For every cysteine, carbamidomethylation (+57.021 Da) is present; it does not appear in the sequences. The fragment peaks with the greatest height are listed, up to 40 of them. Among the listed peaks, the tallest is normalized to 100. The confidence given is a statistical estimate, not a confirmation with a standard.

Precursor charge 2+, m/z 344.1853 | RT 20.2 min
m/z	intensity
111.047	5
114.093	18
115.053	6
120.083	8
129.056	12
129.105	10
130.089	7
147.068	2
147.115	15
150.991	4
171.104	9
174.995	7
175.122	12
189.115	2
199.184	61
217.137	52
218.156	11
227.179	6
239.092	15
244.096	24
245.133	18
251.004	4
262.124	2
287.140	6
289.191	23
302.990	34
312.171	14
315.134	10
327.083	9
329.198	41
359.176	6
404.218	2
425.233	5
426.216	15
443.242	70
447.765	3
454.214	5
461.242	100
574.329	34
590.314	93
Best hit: PFNPGR
ID confidence: 90%
PTMs: none
Calculated mass: 686.3500 Da
Precursor error: +8.8 ppm
Explained intensity: 43%
Bond coverage: 4 of 5
Measured neutral mass: 686.356 Da
Ions assigned: 590.314 is y5, 443.242 is y4, 217.137 is a2, 329.198 is y3, 245.133 is b2, 426.216 is y4-17, 312.171 is y3-17, 175.122 is y1, 120.083 is imm(F), 359.176 is b3, 425.233 is y4-18, 262.124 is internal-FN

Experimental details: The sample was prepared from Homo sapiens. Precursor fragmentation: HCD.